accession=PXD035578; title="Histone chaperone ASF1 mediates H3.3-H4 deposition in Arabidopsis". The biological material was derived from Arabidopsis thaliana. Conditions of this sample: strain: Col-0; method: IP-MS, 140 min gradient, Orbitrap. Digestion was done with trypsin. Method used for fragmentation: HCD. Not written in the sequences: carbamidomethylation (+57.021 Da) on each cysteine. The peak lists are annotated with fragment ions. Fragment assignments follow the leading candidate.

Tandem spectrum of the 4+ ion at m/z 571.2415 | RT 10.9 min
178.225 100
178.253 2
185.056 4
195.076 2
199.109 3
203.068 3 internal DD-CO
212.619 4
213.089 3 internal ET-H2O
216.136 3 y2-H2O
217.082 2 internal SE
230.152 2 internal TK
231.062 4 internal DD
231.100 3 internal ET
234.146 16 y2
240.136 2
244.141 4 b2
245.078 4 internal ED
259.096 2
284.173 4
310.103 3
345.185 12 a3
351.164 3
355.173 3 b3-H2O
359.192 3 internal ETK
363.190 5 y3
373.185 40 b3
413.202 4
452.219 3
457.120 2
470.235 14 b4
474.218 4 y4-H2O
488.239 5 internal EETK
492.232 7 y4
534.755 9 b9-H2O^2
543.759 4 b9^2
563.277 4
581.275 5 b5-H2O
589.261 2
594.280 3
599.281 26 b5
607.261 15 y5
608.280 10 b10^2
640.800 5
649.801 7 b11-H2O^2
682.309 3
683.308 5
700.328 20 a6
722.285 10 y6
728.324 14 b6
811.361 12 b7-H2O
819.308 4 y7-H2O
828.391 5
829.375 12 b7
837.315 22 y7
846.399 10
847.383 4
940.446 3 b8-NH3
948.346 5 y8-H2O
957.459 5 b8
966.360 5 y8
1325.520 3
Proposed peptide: RSEPEETKEETEDDDEESK - confident
Modifications: none
Molecular formula: C89H140N24O46
Calculated monoisotopic mass: 2280.9354 Da
Error: +0.7 ppm